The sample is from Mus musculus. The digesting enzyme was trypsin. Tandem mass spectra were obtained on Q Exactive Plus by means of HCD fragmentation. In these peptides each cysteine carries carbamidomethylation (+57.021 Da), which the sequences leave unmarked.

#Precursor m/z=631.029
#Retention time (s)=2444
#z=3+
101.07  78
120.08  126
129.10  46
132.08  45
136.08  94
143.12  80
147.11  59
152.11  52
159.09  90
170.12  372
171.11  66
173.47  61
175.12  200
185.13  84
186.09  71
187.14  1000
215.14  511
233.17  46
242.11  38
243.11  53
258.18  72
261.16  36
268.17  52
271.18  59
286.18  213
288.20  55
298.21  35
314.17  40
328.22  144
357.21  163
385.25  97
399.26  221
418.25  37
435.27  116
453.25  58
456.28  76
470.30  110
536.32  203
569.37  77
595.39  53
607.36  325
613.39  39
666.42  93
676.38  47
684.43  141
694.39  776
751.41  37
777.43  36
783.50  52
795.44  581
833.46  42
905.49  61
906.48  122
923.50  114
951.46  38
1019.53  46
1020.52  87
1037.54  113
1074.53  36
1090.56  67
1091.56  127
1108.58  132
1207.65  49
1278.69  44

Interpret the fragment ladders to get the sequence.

Charge 3+ and m/z 631.029 put the neutral mass of the precursor at 1890.065 Da.

The y-ion series, read from the C-terminus, with a start of 19.018 (water plus a proton):
y1 175.12: +156.10 = R
y2 288.20: +113.08 = L/I
y3 435.27: +147.07 = F
y4 536.32: +101.05 = T
y5 607.36: +71.04 = A
y6 694.39: +87.03 = S
y7 795.44: +101.05 = T
y8 923.50: +128.06 = Q
y9 1037.54: +114.04 = N
y10 1108.58: +71.04 = A
y11 1207.65: +99.07 = V
y12 1278.69: +71.04 = A
How far from the last y ion to MH+? 612.38 = a stretch of undetermined residues

From a start of one proton (1.007), the b ions read from the N-terminal end:
b2 215.14: +214.13 = a gap that may be L/I + T (this step gives no order)
b3 328.22: +113.08 = L/I
b4 399.26: +71.04 = A
b(n) 613.39: +214.13 = a gap that may be L/I + T (this step gives no order)
b(n) 684.43: +71.04 = A
b(n) 783.50: +99.07 = V

Partial sequence: (214.13 Da)LA(214.13 Da)AVANQTSATFLR. Each L may be isoleucine.

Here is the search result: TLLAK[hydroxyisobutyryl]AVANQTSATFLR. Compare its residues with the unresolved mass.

214.13: TL, 214.132 by calculation
214.13: K[hydroxyisobutyryl], 214.132 by calculation
The peptide's calculated mass is 1890.057 Da.

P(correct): 0.90
Explained peaks:
187.14,a2
694.39,y6
795.44,y7
215.14,b2
607.36,y5
399.26,b4
286.18,internal-AK[hydroxyisobutyryl]
536.32,y4
175.12,y1
357.21,internal-AK[hydroxyisobutyryl]A
328.22,b3
684.43,b6
1108.58,y10
1091.56,y10-NH3
120.08,immonium F
906.48,y8-NH3
435.27,y3
923.50,y8
1037.54,y9
470.30,internal-LAK[hydroxyisobutyryl]A
666.42,b6-H2O
1020.52,y9-NH3
185.13,internal-LA
143.12,internal-AV-CO
101.07,immonium Q
456.28,internal-AK[hydroxyisobutyryl]AV
258.18,internal-AK[hydroxyisobutyryl]-CO
186.09,internal-AN
1090.56,y10-H2O
171.11,internal-AV
905.49,y8-H2O
271.18,y2-NH3
453.25,y8-H2O 2+
288.20,y2
243.11,internal-NQ
595.39,b5-H2O
783.50,b7
1207.65,y11
676.38,y6-H2O
1019.53,y9-H2O
233.17,internal-FL-CO
1278.69,y12
613.39,b5
418.25,y3-NH3
777.43,y7-H2O
261.16,internal-FL
298.21,internal-LLA